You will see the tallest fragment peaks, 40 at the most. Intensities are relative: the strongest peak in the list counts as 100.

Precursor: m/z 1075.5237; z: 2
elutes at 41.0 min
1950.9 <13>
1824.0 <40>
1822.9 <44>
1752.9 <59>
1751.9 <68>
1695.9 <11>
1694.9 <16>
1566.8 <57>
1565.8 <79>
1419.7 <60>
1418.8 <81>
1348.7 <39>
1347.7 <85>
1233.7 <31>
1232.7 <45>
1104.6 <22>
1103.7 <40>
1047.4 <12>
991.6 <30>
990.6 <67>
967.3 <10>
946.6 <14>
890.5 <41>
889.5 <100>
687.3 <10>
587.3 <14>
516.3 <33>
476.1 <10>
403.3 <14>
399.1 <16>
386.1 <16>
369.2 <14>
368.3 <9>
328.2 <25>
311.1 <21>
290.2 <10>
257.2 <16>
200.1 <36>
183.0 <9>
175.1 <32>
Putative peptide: AQQAGEFADEITPFEIIDR
Probability: 99%
PTMs: none
Molecular formula: C95H144N24O33
Precursor error: +0.0 ppm
Explained intensity: 92%
Cleavages seen: 15 of 18
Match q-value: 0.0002
Measured neutral mass: 2149.033 Da
Fragment matches: 175.1 is y1 | 183.0 is b2-NH3 | 200.1 is b2 | 290.2 is y2 | 311.1 is b3-NH3 | 328.2 is b3 | 399.1 is b4 | 403.3 is y3 | 516.3 is y4 | 889.5 is y7 | 890.5 is y7 isotope | 967.3 is y17-H2O++ | 990.6 is y8 | 991.6 is y8 isotope | 1047.4 is b10 | 1103.7 is y9 | 1104.6 is y9 isotope | 1232.7 is y10 | 1233.7 is y10 isotope | 1347.7 is y11 | 1348.7 is y11 isotope | 1418.8 is y12 | 1419.7 is y12 isotope | 1565.8 is y13 | 1566.8 is y13 isotope | 1694.9 is y14 | 1695.9 is y14 isotope | 1751.9 is y15 | 1752.9 is y15 isotope | 1822.9 is y16 | 1824.0 is y16 isotope | 1950.9 is y17

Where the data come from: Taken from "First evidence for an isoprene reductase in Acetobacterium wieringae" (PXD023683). Sample conditions: organism: enrichment culture (Acetobacterium wieringae and Comamonas sp.); material: cells; medium: H2/bicarbonate minimal medium; treatment: no isoprene; time: 10 days. Enzyme: trypsin. Which instrument and fragmentation? Orbitrap Fusion Lumos and HCD. Fragment m/z values are accurate only to about 0.5.